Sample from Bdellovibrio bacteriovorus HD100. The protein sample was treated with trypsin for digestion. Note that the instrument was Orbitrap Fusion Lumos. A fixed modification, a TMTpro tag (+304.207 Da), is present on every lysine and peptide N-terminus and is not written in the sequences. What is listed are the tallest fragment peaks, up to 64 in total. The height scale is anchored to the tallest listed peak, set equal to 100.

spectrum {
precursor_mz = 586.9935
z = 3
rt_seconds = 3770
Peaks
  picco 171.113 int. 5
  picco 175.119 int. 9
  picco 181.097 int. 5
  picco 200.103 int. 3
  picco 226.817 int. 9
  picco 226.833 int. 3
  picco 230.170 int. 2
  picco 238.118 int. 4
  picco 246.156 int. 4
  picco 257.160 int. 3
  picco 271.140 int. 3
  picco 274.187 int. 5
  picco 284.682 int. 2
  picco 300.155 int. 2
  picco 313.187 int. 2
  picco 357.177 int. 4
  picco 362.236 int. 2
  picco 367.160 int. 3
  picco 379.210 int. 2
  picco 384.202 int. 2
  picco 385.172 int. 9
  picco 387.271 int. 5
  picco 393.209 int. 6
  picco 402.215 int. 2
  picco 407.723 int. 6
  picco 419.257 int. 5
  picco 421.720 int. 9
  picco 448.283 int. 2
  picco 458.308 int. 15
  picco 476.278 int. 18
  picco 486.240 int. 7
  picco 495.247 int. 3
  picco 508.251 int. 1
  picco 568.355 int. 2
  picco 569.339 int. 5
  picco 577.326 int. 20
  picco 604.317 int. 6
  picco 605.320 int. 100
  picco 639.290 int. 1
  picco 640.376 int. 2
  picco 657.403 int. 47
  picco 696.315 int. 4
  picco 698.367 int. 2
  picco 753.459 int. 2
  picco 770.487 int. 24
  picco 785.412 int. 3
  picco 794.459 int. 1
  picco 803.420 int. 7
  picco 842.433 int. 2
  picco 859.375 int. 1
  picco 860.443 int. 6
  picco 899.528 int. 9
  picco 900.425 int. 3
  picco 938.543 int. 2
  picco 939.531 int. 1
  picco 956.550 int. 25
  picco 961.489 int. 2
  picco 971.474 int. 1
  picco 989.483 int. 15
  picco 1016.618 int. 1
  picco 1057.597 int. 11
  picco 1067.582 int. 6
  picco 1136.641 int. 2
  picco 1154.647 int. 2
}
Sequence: GGGEPTGELAQALVR (prob. 0.50) or GGGEPTGELAQAIVR (prob. 0.50)
Measured neutral mass: 1757.959 Da
Marked peaks (top candidate):
- y1, 175.119
- y2, 274.187
- y3, 387.271
- y4, 458.308
- y6, 657.403
- y7, 770.487
- y8, 899.528
- y9, 956.550
- y10, 1057.597
- y11, 1154.647
- b1, 362.236
- b2, 419.257
- b3, 476.278
- b4, 605.320
- b6, 803.420
- b7, 860.443
- b8, 989.483
- y2-NH3, 257.160
- y5-NH3, 569.339
- y6-NH3, 640.376
- y7-NH3, 753.459
- y9-H2O, 938.543
- y9-NH3, 939.531
- y11-H2O, 1136.641
- b6-H2O, 785.412
- b7-H2O, 842.433
- b8-H2O, 971.474
- a3, 448.283
- a4, 577.326
- a8, 961.489
- int AQ, 200.103
- int AQA, 271.140
- int GEL, 300.155
- int LAQ, 313.187
- int GEPT, 385.172